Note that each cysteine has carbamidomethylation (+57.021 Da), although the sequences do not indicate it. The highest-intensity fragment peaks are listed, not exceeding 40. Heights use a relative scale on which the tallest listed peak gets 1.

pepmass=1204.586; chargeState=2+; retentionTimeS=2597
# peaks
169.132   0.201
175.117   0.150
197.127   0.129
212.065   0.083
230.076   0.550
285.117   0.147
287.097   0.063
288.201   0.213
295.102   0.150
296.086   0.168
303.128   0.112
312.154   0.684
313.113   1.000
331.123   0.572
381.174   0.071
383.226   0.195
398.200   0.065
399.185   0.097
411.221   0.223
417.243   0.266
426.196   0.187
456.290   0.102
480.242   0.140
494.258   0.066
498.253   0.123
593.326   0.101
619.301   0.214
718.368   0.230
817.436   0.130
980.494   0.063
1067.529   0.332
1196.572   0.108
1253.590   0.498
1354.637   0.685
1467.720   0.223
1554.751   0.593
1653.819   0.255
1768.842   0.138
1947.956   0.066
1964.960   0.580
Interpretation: DNTIPVDVSITGESYVVSDEIR (confidence 0.99)
Modified residues: none
Molecular formula: C103H166N26O40
Calculated mass: 2407.1755 Da
Cleavages seen: 18 of 21
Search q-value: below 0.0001
Protein: Ribonuclease R (rnr, A5FL71)
Protein positions: 391-412
Taxon: Flavobacterium johnsoniae
Measured neutral mass: 2407.157 Da
Order not fixed by the main ion series: D1-N2, P5-V6, S18-D19
Fragment annotation: 169.132 is internal PV-28 | 175.117 is y1 | 197.127 is internal PV | 212.065 is b2-18 | 230.076 is b2 | 288.201 is y2 | 303.128 is a3 | 312.154 is internal PVD | 313.113 is b3-18 | 331.123 is b3 | 411.221 is internal PVDV | 417.243 is y3 | 426.196 is b4-18 | 498.253 is internal PVDVS | 619.301 is y5 | 718.368 is y6 | 817.436 is y7 | 980.494 is y8 | 1067.529 is y9 | 1196.572 is y10 | 1253.590 is y11 | 1354.637 is y12 | 1467.720 is y13 | 1554.751 is y14 | 1653.819 is y15 | 1768.842 is y16 | 1947.956 is y18-17 | 1964.960 is y18

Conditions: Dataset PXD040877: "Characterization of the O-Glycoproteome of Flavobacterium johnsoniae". Origin (species): Flavobacterium johnsoniae UW101. Recorded for this sample: strain: UW101; material: soluble fraction; extract: SDS-PAGE gel bands, trypsin digest. Peptides were produced with trypsin as the protease. The peptides were measured on Orbitrap Fusion Lumos.